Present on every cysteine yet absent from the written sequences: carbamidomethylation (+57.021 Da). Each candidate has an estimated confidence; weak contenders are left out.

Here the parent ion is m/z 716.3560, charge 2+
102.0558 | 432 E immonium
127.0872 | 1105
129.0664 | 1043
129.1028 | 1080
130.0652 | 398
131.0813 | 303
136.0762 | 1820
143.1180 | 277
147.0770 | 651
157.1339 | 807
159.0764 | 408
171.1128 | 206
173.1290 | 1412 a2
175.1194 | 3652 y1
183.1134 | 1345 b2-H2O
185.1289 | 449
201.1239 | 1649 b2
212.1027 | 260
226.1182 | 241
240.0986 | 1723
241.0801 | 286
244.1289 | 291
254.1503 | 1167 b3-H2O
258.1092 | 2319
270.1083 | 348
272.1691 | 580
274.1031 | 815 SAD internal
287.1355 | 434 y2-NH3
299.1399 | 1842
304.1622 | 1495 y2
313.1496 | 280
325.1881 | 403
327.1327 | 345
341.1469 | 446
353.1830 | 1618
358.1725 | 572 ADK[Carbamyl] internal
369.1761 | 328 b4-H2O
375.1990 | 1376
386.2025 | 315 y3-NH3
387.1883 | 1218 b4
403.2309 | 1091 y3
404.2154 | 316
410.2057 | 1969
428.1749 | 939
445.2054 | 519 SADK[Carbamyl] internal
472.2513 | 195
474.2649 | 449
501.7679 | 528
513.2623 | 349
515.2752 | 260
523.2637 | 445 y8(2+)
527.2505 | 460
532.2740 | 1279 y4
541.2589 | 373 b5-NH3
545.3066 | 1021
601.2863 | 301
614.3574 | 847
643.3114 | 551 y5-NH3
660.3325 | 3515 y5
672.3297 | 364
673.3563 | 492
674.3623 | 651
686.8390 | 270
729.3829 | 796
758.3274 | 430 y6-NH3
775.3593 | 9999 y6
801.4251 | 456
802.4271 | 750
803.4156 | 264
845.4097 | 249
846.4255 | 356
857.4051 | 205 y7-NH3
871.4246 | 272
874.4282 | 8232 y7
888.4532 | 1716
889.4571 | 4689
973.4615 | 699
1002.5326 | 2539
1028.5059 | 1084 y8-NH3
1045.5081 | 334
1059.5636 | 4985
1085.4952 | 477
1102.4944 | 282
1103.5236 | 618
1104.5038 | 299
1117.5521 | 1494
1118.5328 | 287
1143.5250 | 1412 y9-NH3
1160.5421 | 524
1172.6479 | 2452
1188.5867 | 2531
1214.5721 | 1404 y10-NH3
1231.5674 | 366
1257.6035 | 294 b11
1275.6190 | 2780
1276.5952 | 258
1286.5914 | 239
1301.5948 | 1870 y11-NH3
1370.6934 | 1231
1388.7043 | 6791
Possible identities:
1. ISADK[Carbamyl]VDQEVER (65%)
2. [Carbamyl]-ISADKVDQEVER (25%)
Observed mass: 1430.697 Da

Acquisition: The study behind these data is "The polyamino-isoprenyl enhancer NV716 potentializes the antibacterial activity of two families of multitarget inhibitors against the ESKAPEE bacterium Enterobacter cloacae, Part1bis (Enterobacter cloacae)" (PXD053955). The material is from Enterobacter cloacae. The sample: strain: ATCC 23355; material: cell lysate; extract: streptavidin enrichment of click-labelled proteins. Peptides were generated by digestion with trypsin. Mass spectrometer: Q Exactive Plus. The software merged each recognised isotope cluster into one peak at charge 1.